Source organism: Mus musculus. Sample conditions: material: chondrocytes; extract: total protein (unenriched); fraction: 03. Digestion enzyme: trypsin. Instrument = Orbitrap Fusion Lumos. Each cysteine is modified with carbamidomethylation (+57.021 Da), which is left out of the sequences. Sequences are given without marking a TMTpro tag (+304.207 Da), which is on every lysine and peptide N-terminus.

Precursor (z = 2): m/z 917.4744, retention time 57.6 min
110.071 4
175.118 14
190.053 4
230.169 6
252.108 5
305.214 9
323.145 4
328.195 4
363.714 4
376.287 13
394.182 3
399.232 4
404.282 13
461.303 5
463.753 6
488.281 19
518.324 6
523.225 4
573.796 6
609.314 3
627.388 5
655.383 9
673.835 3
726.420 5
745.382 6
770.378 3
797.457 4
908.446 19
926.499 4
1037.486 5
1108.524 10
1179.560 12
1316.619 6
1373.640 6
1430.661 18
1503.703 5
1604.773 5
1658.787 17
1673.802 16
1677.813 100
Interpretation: VGGHAAEYGAEALER (confidence 99%)
Modifications: only the fixed ones
Chemical formula: C73[13C]7H125N21[15N]2O26
Error: +0.0 ppm
Explained intensity: 57%
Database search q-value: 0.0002
Residues whose order the peaks leave open: A12-E14
Fragment matches:
imm(H)	110.071
y1	175.118
int GGH	252.108
intact tag	305.214
int GGHA	323.145
a1	376.287
y3-H2O	399.232
b1	404.282
b2	461.303
b7++	463.753
y4	488.281
b3	518.324
b9++	573.796
b10++	609.314
a4	627.388
b4	655.383
b11++	673.835
b5	726.420
y7	745.382
b6	797.457
y8	908.446
b7	926.499
y9	1037.486
y10	1108.524
y11	1179.560
y12	1316.619
y13	1373.640
y14	1430.661